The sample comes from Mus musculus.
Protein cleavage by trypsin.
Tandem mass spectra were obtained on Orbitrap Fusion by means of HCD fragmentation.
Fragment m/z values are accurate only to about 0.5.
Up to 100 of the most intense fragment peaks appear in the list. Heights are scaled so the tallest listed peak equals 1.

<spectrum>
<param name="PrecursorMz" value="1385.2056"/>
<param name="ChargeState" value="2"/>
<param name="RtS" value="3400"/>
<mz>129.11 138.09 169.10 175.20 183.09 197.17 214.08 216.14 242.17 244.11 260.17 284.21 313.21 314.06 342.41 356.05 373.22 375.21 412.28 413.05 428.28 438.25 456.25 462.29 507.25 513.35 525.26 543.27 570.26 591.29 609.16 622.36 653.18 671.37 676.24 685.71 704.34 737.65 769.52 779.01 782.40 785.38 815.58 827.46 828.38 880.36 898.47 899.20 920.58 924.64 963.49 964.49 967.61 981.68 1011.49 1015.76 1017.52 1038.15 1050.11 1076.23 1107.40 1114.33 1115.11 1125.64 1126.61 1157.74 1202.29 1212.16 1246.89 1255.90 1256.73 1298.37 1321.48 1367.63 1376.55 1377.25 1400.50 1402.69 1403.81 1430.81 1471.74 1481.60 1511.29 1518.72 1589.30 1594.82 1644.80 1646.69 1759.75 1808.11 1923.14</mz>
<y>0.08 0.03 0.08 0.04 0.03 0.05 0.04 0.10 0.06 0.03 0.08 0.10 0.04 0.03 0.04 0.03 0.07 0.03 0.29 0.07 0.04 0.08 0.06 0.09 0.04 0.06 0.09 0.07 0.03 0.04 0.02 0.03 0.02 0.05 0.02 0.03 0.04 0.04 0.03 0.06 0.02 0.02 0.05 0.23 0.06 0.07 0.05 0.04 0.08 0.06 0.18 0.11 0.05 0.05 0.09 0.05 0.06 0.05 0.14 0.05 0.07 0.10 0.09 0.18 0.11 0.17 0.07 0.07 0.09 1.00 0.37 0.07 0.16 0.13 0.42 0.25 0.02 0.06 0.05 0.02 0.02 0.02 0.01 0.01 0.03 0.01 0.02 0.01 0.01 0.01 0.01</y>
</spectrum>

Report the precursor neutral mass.
Neutral mass = 2 × (m/z − 1.00728) = 2768.397 Da.

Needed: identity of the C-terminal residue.
Lysine (K)

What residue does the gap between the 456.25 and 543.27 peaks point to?
Subtraction gives 87.02, which matches the residue mass of serine (S) (87.03).

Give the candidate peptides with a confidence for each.
GTTPVSKPLEDIEARPDMQLESDLK
Assignment confidence: 99%
Could also be: none close

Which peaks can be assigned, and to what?
ion	m/z
y_1-18	129.11
b_3 or y_2	260.17
y_3	375.21
a_5	428.28
b_5-18	438.25
b_5	456.25
y_4	462.29
b_6-18	525.26
b_6	543.27
y_5	591.29
b_7	671.37
y_6	704.34
y_15^2+	880.36
y_8	963.49
y_8 13C	964.49
y_18^2+	1050.11
y_19^2+	1114.33
b_11	1125.64
b_11 13C	1126.61
y_20^2+	1157.74
y_22-18^2+ or b_23-18^2+	1246.89
y_22^2+ or b_23^2+	1255.90
b_13	1367.63
precursor-18^2+	1376.55
y_12	1402.69
y_12 13C	1403.81
b_15	1594.82
y_14	1644.80

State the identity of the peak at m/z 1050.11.
Ion: y_18^2+. m/z: 1050.11. Corresponds to the last 18 residues (PLEDIEARPDMQLESDLK), charge 2+.

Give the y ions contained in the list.
y3, y4, y5, y6, y8, y12, y14, y15, y18, y19 and y20.